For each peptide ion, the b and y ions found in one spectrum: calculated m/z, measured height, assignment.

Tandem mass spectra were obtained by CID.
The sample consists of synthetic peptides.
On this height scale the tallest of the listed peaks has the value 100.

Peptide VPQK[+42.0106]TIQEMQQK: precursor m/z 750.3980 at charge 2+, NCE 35
275.171 (3) (y2)
325.187 (2) (b3)
396.189 (12) (y6++)
403.230 (3) (y3)
483.766 (2) (b8++)
495.293 (13) (b4)
534.270 (18) (y4)
596.340 (8) (b5)
652.337 (14) (y10++)
663.313 (20) (y5)
677.345 (3) (b11++)
700.864 (100) (y11++)
709.424 (9) (b6)
791.372 (27) (y6)
837.483 (11) (b7)
904.456 (21) (y7)
966.525 (15) (b8)
1005.503 (43) (y8)
1097.566 (11) (b9)
1175.609 (20) (y9)
1225.625 (10) (b10)
1303.667 (11) (y10)
1353.683 (7) (b11)

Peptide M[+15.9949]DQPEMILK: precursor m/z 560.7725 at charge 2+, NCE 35
260.197 (12) (y2)
263.070 (17) (b2)
365.712 (3) (y6++)
373.281 (12) (y3)
391.128 (39) (b3)
429.741 (7) (y7++)
487.255 (4) (y8++)
488.181 (3) (b4)
504.321 (14) (y4)
617.224 (4) (b5)
633.364 (4) (y5)
730.417 (100) (y6)
748.264 (6) (b6)
858.475 (16) (y7)
861.348 (11) (b7)
973.502 (5) (y8)
974.432 (11) (b8)

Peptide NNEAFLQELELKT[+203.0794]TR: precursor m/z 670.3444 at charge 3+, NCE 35
229.093 (8) (b2)
358.136 (11) (b3)
411.240 (2) (y5++)
429.173 (5) (b4)
475.761 (6) (y6++)
532.303 (3) (y7++)
576.241 (3) (b5)
580.294 (2) (y3)
596.825 (9) (y8++)
660.854 (17) (y9++)
689.325 (10) (b6)
708.389 (1) (y4)
717.396 (23) (y10++)
790.930 (69) (y11++)
817.384 (1) (b7)
826.449 (100) (y12++)
890.970 (62) (y13++)
947.991 (3) (y14++)
1059.510 (1) (b9)

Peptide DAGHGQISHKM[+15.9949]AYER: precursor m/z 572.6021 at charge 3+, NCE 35
175.119 (5) (y1)
381.152 (14) (b4)
407.200 (17) (y6++)
438.173 (7) (b5)
452.207 (2) (b9++)
467.225 (5) (y3)
475.729 (10) (y7++)
516.255 (29) (b10++)
519.245 (12) (y8++)
538.262 (14) (y4)
589.772 (2) (b11++)
639.817 (7) (y10++)
668.327 (100) (y11++)
679.316 (7) (b7)
685.297 (24) (y5)
706.822 (5) (b13++)
736.857 (5) (y12++)
765.368 (21) (y13++)
766.348 (12) (b8)
771.344 (17) (b14++)
813.392 (10) (y6)
903.407 (7) (b9)

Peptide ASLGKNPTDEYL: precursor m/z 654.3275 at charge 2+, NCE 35
286.164 (1) (b6++)
295.165 (14) (y2)
329.182 (2) (b4)
385.214 (3) (b8++)
424.208 (11) (y3)
442.727 (2) (b9++)
457.277 (8) (b5)
507.249 (10) (b10++)
539.235 (7) (y4)
571.320 (28) (b6)
575.293 (42) (y10++)
588.780 (100) (b11++)
618.809 (7) (y11++)
640.282 (5) (y5)
737.335 (14) (y6)
769.420 (4) (b8)
851.378 (7) (y7)
884.447 (9) (b9)
979.473 (2) (y8)
1013.490 (25) (b10)
1036.495 (10) (y9)
1176.553 (3) (b11)

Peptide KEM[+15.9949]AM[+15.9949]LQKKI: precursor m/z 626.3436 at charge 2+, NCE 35
258.145 (2) (b2)
260.197 (25) (y2)
388.292 (9) (y3)
405.180 (2) (b3)
476.217 (1) (b4)
496.749 (10) (b8++)
497.775 (14) (y8++)
516.350 (1) (y4)
560.796 (100) (b9++)
562.296 (48) (y9++)
736.337 (4) (b6)
776.470 (3) (y6)
847.507 (5) (y7)
864.395 (10) (b7)
992.490 (29) (b8)
994.542 (5) (y8)
1123.585 (3) (y9)

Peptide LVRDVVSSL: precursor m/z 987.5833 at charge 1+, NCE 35
369.261 (7) (b3)
484.288 (15) (b4)
583.356 (5) (b5)
682.425 (8) (b6)
769.457 (5) (b7)
775.431 (5) (y7)
856.489 (15) (b8)
874.499 (100) (y8)

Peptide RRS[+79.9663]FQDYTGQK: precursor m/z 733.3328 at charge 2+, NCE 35
275.171 (2) (y2)
313.210 (21) (b2)
332.193 (9) (y3)
433.241 (12) (y4)
435.685 (2) (b6++)
480.208 (4) (b3)
517.216 (5) (b7++)
567.740 (4) (b8++)
596.304 (100) (y5)
627.276 (6) (b4)
655.282 (6) (y10++)
660.280 (99) (b10++)
711.331 (21) (y6)
755.335 (10) (b5)
839.389 (2) (y7)
870.362 (82) (b6)
986.458 (9) (y8)
1033.425 (17) (b7)
1134.473 (8) (b8)
1153.456 (11) (y9)
1191.494 (4) (b9)
1309.557 (2) (y10)
1319.553 (4) (b10)

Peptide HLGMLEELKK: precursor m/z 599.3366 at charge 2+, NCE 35
251.150 (41) (b2)
275.208 (3) (y2)
276.652 (1) (b5++)
308.172 (2) (b3)
323.692 (1) (y5++)
341.173 (3) (b6++)
388.292 (7) (y3)
439.212 (6) (b4)
462.236 (1) (b8++)
517.334 (9) (y4)
526.284 (4) (b9++)
530.807 (14) (y9++)
552.296 (9) (b5)
646.377 (5) (y5)
681.339 (10) (b6)
759.461 (7) (y6)
810.381 (17) (b7)
890.502 (4) (y7)
923.466 (28) (b8)
947.523 (100) (y8)
1051.560 (23) (b9)
1060.607 (15) (y9)

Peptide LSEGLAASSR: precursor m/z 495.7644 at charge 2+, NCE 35
175.119 (6) (y1)
201.123 (23) (b2)
262.151 (16) (y2)
302.674 (1) (y6++)
330.166 (7) (b3)
331.185 (4) (y7++)
349.183 (60) (y3)
387.187 (42) (b4)
395.706 (28) (y8++)
420.220 (100) (y4)
439.222 (12) (y9++)
491.257 (69) (y5)
500.271 (7) (b5)
571.309 (31) (b6)
604.341 (24) (y6)
642.346 (25) (b7)
661.363 (71) (y7)
729.378 (6) (b8)
790.405 (72) (y8)
816.410 (2) (b9)
877.437 (21) (y9)